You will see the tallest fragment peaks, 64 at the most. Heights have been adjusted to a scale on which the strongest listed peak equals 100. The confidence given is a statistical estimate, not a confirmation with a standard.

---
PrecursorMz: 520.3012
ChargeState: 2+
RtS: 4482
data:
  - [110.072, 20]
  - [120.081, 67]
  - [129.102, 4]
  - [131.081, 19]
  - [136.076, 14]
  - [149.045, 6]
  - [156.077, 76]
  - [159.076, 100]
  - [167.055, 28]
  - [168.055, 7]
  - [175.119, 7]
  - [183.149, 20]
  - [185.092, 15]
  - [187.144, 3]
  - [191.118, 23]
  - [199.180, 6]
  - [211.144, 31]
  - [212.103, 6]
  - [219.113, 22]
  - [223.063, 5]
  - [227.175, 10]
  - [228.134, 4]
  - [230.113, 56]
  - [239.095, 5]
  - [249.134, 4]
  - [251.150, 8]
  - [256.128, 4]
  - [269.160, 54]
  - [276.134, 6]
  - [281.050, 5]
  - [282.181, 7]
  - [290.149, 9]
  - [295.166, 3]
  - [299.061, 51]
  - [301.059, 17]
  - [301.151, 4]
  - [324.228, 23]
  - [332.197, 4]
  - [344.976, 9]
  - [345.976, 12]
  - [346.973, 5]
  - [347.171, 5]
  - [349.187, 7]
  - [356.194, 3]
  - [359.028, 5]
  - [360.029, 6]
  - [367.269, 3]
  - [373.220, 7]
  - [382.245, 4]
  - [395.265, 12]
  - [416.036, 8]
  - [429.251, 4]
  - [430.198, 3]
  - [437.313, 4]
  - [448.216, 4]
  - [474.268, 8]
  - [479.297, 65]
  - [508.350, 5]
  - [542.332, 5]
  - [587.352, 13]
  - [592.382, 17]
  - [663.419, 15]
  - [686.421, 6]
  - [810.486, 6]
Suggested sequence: TGAFALPILH
How sure: very strong, 99%
PTMs: none; Theoretical neutral mass: 1038.5862 Da; Precursor error: +1.6 ppm; Share of listed intensity explained: 71%; Precursor neutral mass: 1038.588 Da; Cleavage: one end was not made by the enzyme
Ion assignments: 156.077 (y1+); 269.160 (y2+); 382.245 (y3+); 479.297 (y4+); 592.382 (y5+); 663.419 (y6+); 810.486 (y7+); 159.076 (b2+); 230.113 (b3+); 448.216 (b5+); 251.150 (y2-H2O+); 212.103 (b3-H2O+); 131.081 (a2+); 183.149 (int. LP-CO); 191.118 (int. AF-CO); 199.180 (int. IL-CO); 211.144 (int. LP); 219.113 (int. AF); 227.175 (int. IL); 276.134 (int. GAF); 282.181 (int. ALP); 290.149 (int. AFA); 324.228 (int. LPI); 332.197 (int. FAL); 347.171 (int. GAFA); 395.265 (int. ALPI); 429.251 (int. FALP); 437.313 (int. LPIL); 110.072 (imm H); 120.081 (imm F)

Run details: The origin of the sample is Drosophila melanogaster. Protein cleavage by trypsin. Instrument: Q Exactive, HCD.